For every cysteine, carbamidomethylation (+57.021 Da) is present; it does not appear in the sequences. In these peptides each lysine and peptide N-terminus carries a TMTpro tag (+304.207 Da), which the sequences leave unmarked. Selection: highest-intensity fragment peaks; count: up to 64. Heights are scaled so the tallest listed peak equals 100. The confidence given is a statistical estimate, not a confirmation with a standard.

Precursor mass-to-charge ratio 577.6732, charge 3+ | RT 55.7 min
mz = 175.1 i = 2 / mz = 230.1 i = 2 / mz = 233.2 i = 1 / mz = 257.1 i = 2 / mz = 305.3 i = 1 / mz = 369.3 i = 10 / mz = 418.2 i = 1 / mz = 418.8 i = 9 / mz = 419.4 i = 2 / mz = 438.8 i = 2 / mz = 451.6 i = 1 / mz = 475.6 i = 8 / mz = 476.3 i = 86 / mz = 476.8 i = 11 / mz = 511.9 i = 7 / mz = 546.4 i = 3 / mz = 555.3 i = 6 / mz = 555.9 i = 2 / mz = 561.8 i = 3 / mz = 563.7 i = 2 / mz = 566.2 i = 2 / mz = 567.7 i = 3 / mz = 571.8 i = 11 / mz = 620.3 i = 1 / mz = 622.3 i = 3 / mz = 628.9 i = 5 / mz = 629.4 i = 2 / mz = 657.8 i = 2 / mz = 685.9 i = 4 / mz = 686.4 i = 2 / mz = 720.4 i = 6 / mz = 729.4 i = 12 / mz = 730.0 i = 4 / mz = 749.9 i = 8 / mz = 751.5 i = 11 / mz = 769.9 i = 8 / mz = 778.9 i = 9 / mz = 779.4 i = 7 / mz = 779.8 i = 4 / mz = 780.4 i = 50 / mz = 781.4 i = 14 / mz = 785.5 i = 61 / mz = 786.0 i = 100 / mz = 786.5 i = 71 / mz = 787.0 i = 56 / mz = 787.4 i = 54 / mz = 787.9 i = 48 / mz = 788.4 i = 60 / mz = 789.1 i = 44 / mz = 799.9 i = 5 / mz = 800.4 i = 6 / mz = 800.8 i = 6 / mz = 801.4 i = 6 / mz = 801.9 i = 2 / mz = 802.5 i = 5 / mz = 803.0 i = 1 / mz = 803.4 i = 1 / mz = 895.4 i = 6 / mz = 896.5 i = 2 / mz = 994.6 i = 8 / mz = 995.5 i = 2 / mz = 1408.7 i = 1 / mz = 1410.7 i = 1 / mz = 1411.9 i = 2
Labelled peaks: 175.1 -> y1 +R | 622.3 -> y6 | 780.4 -> y8 +AS | 895.4 -> y9 +D | 994.6 -> y10 +V | 369.3 -> b1^2 +K | 418.8 -> b2^2 +V | 476.3 -> b3^2 +D | 511.9 -> b4^2 +A | 555.3 -> b5^2 +S | 628.9 -> b6^2 +F | 685.9 -> b8^2 +GG | 729.4 -> b9^2 +S | 778.9 -> b10^2 +V | 546.4 -> b5-18^2 | 720.4 -> b9-18^2 | 769.9 -> b10-18^2 | 571.8 -> p-18^3 | 781.4 -> y8 isotope | 896.5 -> y9 isotope | 995.5 -> y10 isotope
Putative IDs:
1. KVDASFGGSVR | 0.99
Monoisotopic mass: 1729.9972 Da | Intensity explained: 30% | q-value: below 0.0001 | Taxon: Streptomyces formicae | Neutral mass: 1729.998 Da | Order not fixed by the main ion series: none

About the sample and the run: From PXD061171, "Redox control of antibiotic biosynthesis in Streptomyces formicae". Sampled organism(s): Streptomyces formicae. Conditions of this sample: material: whole-cell biomass; medium: SFM agar; time: 5 days growth. Protease used: trypsin. Acquisition details: instrument Orbitrap Eclipse, fragmentation CID. Expect fragment mass errors of up to 0.5 m/z.